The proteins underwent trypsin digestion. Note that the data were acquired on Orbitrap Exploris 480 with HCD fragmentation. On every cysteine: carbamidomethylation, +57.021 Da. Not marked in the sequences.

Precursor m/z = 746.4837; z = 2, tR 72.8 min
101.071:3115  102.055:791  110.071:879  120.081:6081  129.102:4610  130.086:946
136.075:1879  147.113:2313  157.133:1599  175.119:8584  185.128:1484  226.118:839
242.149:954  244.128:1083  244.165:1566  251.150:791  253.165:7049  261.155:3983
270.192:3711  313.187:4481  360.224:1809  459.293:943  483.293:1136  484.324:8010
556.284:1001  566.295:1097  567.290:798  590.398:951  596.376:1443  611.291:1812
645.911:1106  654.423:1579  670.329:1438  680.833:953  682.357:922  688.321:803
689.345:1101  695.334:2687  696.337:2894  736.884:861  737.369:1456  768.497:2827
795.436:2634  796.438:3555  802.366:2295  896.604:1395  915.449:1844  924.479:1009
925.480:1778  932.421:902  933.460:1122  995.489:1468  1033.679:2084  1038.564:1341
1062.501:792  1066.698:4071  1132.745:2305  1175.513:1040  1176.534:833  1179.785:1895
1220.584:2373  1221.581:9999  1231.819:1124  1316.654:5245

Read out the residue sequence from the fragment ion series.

Precursor (2+) at m/z 746.4837: neutral mass 1490.953 Da.

Starting from water plus a proton (19.018), the y series reads from the C-terminus:
y1 147.113: +128.095 = K
y2 261.155: +114.042 = N
y3 360.224: +99.069 = V
y4 459.293: +99.069 = V
y 768.497: +309.204 = a gap, left open
y 896.604: +128.107 = K
y 1066.698: +170.094 = a gap, perhaps A + V, or G + L/I
y 1179.785: +113.087 = L/I
Step from the last y ion to MH+: 312.18 = a gap, left open

The b-ion series, read from the N-terminus, with a start of 1.007 (one proton):
b2 185.128: +184.121 = a gap, perhaps A + L/I
b3 313.187: +128.059 = Q
b5 483.293: +170.106 = a gap, perhaps A + V, or G + L/I
b6 596.376: +113.083 = L/I
b 1033.679: +437.303 = a gap, left open
b 1132.745: +99.066 = V
b 1231.819: +99.074 = V
Delta (MH+ - H2O - last b): 242.13 = a gap, perhaps E + L/I, or K + N

Joining the ladders at b 483.293 and y 1066.698: 57.02 = G

Together the steps give {184.121}QLGLK{309.204}VVNK, with each open stretch written as its mass. Leu and Ile weigh the same, so both are written L.

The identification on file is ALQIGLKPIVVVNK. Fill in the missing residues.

The gap of 184.121 is AL, calculated 184.121.
The gap of 309.204 is PIV, calculated 309.205.
Its calculated mass is 1490.955 Da, and the precursor gives 1490.953.

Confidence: high
Fragment annotation: Imm-Q 101.07, y1-H2O 129.10, y1-NH3 130.09, y1 147.11, a2 157.13, b2 185.13, y2-NH3 244.13, y2 261.16, b3 313.19, y3 360.22, y4 459.29, b5 483.29, y11^2+ 590.40, b6 596.38, y12-NH3^2+ 645.91, y12^2+ 654.42, y7 768.50, y8 896.60, b10 1033.68, y10 1066.70, b11 1132.75, y11 1179.79, b12 1231.82
Probably mixed in: HLYAANFDENFLNDQSNPK (3+), giving y2 244.17, b2 251.15, b5 556.28, b6 670.33, y6 688.32, y7 802.37, y8 915.45, b8 932.42, b10 1175.51